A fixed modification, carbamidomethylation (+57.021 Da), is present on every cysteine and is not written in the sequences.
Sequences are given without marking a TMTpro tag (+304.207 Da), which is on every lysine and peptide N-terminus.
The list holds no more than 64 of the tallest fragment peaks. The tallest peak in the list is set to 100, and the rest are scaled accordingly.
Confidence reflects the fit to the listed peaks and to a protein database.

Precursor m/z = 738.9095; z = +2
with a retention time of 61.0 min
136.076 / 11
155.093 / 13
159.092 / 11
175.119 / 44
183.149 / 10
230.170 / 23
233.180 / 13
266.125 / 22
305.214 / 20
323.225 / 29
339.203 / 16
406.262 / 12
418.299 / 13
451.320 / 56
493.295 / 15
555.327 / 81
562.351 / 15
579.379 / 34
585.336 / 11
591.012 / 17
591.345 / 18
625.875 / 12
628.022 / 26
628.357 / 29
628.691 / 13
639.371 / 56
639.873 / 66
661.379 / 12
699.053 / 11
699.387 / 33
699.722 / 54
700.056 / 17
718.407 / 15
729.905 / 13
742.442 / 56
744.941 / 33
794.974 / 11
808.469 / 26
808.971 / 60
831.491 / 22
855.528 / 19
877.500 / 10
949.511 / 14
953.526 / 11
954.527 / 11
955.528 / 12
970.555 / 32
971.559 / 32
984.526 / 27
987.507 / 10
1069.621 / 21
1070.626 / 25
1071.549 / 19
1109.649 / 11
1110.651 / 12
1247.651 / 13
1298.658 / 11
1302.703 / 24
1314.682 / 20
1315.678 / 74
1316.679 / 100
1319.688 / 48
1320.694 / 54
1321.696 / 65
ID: TSPGALWGLDR
How sure: favoured, 70%
Observed mass: 1475.804 Da
What each peak is: [(175.119, "y1"), (984.526, "y9"), (1071.549, "y10"), (406.262, "b1"), (493.295, "b2"), (718.407, "b5"), (831.491, "b6"), (1302.703, "b10"), (562.351, "a3"), (729.905, "precursor-18(2+)"), (159.092, "W immonium"), (305.214, "tag ion")]

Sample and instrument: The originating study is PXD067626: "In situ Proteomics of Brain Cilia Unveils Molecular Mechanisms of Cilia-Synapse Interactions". Organism of origin: Mus musculus. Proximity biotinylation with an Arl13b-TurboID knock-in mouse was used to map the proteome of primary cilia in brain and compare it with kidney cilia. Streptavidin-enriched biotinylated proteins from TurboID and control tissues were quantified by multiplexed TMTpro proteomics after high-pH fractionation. Sample conditions: extract: streptavidin-enriched biotinylated proteins; fraction: fraction 9. Enzyme: trypsin. Fragmentation technique: HCD.